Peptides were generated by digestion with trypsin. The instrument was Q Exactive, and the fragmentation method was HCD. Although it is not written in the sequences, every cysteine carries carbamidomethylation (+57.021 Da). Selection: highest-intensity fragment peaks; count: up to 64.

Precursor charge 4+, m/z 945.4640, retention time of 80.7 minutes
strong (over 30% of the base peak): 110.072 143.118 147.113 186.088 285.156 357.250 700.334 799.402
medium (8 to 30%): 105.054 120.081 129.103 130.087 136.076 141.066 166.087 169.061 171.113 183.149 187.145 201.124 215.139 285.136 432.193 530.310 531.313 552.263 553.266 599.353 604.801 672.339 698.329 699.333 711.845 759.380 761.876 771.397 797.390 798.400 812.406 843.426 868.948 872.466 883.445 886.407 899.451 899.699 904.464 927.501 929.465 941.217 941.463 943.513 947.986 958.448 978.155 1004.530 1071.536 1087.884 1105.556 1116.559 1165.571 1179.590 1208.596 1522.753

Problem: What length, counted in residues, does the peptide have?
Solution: A total of 35 residues.

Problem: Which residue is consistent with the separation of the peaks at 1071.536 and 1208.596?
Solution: A gap of 137.060 fits histidine (H), residue mass 137.059.

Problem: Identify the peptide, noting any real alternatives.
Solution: ANVM(ox)SSQLHSLTHFSDISALTGGTVHLDEDQNPIK
P(correct): 0.99

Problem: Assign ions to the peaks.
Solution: 147.113 [y1 +K], 357.250 [y3 +PI], 599.353 [y5 +QN], 843.426 [y7 +ED], 958.448 [y8 +D], 1071.536 [y9 +L], 1208.596 [y10 +H], 604.801 [y10++], 1522.753 [y14], 761.876 [y14++], 812.406 [y15++ +T], 868.948 [y16++ +L], 904.464 [y17++ +A], 947.986 [y18++ +S], 1004.530 [y19++ +I], 1105.556 [y21++ +SD], 978.155 [y27+++], 1116.559 [y31+++], 1165.571 [y32+++ +M(ox)], 186.088 [b2 +AN], 285.156 [b3 +V], 432.193 [b4 +M(ox)], 711.845 [b13++], 886.407 [b16++ +FSD], 129.103 [y1-H2O], 130.087 [y1-NH3], 169.061 [b2-NH3], 929.465 [p-CH4SO++++], 941.217 [p-NH3++++], 187.145 [int LT-CO], 201.124 [int SL], 215.139 [int LT], 285.136 [int HF], 110.072 [imm(H)], 120.081 [imm(F)], 941.463 [p-NH3++++ M+1]

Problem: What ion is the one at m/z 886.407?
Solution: m/z 886.407 is b16++: the first 16 residues (ANVMSSQLHSLTHFSD), charge 2+.